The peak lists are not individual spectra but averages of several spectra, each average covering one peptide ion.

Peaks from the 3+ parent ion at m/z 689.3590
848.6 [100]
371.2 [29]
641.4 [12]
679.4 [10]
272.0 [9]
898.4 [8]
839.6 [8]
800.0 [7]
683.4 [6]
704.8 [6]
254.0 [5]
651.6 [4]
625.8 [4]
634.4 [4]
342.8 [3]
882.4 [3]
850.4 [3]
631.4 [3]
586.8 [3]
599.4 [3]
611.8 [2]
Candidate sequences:
#1 (ac)-ASAVPAQVQSSQASAPQLQR (fairly high)
Calculated mass: 2065.0552 Da | Backbone bonds with an ion: 7 of 19 | Protein's organism: Danio rerio
Labelled peaks: 641.4 y5 | 586.8 y11++ | 800.0 y15++ | 848.6 y16++ | 272.0 b3 | 371.2 b4 | 634.4 b13++ | 882.4 b18++ | 839.6 y16-H2O++ | 254.0 b3-H2O | 683.4 precursor-H2O+++

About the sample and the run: Taxonomy: Danio rerio. Dissociation method: CID. Low-resolution MS/MS; allow 0.5 m/z on fragment masses.